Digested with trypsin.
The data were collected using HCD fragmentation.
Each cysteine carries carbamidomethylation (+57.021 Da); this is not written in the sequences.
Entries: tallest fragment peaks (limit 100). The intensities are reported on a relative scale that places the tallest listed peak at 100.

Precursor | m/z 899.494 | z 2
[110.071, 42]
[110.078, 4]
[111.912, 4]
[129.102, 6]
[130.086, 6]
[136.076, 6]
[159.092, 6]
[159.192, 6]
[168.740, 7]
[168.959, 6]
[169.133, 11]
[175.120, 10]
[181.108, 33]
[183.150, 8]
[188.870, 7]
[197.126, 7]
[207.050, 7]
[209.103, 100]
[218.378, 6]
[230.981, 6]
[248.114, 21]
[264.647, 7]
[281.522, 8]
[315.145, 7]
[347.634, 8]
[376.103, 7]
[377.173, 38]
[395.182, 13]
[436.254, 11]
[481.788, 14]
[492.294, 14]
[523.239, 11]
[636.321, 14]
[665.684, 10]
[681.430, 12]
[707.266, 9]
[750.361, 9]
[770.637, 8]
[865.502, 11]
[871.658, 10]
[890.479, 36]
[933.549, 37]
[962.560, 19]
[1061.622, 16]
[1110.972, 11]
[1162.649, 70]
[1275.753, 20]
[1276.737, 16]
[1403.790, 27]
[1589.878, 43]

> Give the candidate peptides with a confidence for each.
HAWQLTQGATVLGLFR (confidence 0.99)

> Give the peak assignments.
110.071  immonium H
159.092  immonium W
175.120  y1
181.108  a2
209.103  b2
315.145  internal WQ
377.173  b3-H2O
395.182  b3
492.294  y4
523.239  b4
636.321  b5
890.479  parent-H2O^2
933.549  y9
1061.622  y10
1162.649  y11
1275.753  y12
1403.790  y13
1589.878  y14